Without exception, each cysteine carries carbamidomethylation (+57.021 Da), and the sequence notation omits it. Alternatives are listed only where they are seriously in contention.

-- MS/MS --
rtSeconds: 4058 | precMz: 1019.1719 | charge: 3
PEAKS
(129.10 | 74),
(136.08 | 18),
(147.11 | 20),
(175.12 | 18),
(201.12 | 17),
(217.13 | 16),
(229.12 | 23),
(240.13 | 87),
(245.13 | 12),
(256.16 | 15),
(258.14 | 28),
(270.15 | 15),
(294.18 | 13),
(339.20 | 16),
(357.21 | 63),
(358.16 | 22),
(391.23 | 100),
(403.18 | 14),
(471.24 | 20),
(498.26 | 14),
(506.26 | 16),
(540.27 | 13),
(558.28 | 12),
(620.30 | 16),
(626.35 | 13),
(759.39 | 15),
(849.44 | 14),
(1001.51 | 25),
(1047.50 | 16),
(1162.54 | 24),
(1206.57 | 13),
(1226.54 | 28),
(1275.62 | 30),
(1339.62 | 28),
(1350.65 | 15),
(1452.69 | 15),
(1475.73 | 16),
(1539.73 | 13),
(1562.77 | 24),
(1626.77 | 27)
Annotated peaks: 129.10 [y1-H2O] | 147.11 [y1] | 201.12 [internal SI] | 217.13 [internal PF-CO] | 229.12 [internal ID] | 240.13 [b2-H2O] | 245.13 [internal PF] | 258.14 [b2] | 294.18 [y2] | 339.20 [b3-H2O] | 357.21 [b3] | 358.16 [internal DLE] | 391.23 [y3] | 403.18 [internal SSID] | 471.24 [internal IDLE] | 506.26 [y4] | 620.30 [y5] | 626.35 [b6-H2O] | 759.39 [b7] | 849.44 [y7] | 1001.51 [b9] | 1162.54 [y10-CH4SO] | 1206.57 [y21++] | 1226.54 [y10] | 1275.62 [b23++] | 1339.62 [y11] | 1452.69 [y12] | 1475.73 [y13-CH4SO] | 1539.73 [y13] | 1562.77 [y14-CH4SO] | 1626.77 [y14]
Proposed peptide: EKVSSIDLEIDSLSSLLDDM[Oxidation]TKNDPFK (99%)
PTMs: oxidation on M20
Molecular formula: C131H215N31O50S
Mass error: -0.5 ppm
Intensity explained: 86%
Bond coverage: 16 of 26
Organism: Homo sapiens
Neutral mass: 3054.494 Da
Order taken from the database: E1-K2, S4-I6, L8-E9, I10-L13, D18-M20, T21-K22

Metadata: The material is from Homo sapiens. Experimental condition: clinical group: histologically normal; time: fetal; material: testis; extract: basic reversed-phase peptide fractionation; method: basic reversed-phase fractionation, LTQ Orbitrap Elite; fraction: 22. The digesting enzyme was trypsin. Fragmentation: HCD.